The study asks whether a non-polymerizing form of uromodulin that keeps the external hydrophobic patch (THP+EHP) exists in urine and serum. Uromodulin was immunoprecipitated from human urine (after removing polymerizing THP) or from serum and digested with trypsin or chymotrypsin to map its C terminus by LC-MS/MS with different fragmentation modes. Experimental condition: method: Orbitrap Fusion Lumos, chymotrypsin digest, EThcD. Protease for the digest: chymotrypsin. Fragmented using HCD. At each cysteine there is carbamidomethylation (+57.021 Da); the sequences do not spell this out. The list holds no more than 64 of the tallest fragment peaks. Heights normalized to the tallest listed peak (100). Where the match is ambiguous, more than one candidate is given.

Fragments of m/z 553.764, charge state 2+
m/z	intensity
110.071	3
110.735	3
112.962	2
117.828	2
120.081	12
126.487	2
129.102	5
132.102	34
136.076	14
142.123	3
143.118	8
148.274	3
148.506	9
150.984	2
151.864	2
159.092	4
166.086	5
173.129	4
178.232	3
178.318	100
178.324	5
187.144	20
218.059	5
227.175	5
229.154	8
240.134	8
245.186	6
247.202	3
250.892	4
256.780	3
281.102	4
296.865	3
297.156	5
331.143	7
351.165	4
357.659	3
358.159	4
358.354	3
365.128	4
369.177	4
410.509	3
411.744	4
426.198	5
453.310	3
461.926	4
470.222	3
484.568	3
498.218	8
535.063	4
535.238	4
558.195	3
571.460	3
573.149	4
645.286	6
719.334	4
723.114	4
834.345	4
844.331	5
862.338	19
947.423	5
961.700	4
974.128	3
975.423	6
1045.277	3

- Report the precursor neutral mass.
  1105.513 Da = 2 × (m/z − 1.00728).

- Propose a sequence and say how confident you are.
  [-17.0265]-QKEEFCGLL
Est. probability: 99%

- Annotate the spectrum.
  132.102 is y1, 245.186 is y2, 240.134 is b2, 369.177 is b3, 498.218 is b4, 645.286 is b5, 862.338 is b7, 975.423 is b8, 227.175 is y2-18, 351.165 is b3-18, 844.331 is b7-18, 470.222 is a4, 834.345 is a7, 947.423 is a8, 331.143 is internal-CGL, 365.128 is internal-FCG, 120.081 is imm. F

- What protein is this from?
  IgGFc-binding protein (FCGBP, Q9Y6R7), residues 1456 to 1464.

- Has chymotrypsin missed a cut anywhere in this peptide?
  Missed after F5 and L8; count 2.

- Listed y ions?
  y1 and y2.